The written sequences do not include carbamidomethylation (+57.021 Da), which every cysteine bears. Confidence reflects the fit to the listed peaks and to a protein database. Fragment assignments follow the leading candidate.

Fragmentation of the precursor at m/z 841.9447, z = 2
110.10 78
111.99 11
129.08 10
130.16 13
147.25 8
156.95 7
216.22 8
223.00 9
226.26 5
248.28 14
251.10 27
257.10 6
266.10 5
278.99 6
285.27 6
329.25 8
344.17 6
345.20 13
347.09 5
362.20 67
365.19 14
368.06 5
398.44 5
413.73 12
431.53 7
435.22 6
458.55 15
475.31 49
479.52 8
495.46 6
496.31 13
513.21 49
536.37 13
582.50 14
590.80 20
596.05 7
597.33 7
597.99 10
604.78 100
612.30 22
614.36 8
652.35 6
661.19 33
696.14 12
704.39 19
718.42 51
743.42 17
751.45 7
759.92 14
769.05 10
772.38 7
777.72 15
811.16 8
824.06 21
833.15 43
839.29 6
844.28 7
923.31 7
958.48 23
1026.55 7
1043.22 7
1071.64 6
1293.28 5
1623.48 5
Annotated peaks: 147.25 y1 +K | 248.28 y2 +T | 362.20 y3 +N | 475.31 y4 +L | 612.30 y5 +H | 285.27 b2 +RQ | 398.44 b3 +L | 513.21 b4 +D | 614.36 b5 +T | 743.42 b6 +E | 958.48 b8 +TN | 1071.64 b9 +L | 536.37 b9^2+ | 604.78 b10^2+ +H | 661.19 b11^2+ +L | 718.42 b12^2+ +N | 769.05 b13^2+ +T | 130.16 y1-NH3 | 344.17 y3-H2O | 345.20 y3-NH3 | 496.31 b4-NH3 | 597.33 b5-NH3 | 413.73 b7-H2O^2+ | 759.92 b13-H2O^2+ | 257.10 a2 | 129.08 a1 or y1-H2O | 833.15 parent-H2O^2+ | 110.10 imm H
Ranked matches:
* RQLDTETNLHLNTK | 99%
Modified residues: none | Intensity explained: 67% | Backbone bonds with an ion: 11 of 13 | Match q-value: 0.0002 | Measured neutral mass: 1681.875 Da | Residues the ladder does not order: R1-Q2, T7-N8

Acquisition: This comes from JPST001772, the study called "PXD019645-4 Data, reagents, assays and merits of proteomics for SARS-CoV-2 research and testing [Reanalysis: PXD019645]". Digestion protease: trypsin. MS instrument: Orbitrap Fusion Lumos. Expect fragment mass errors of up to 0.5 m/z.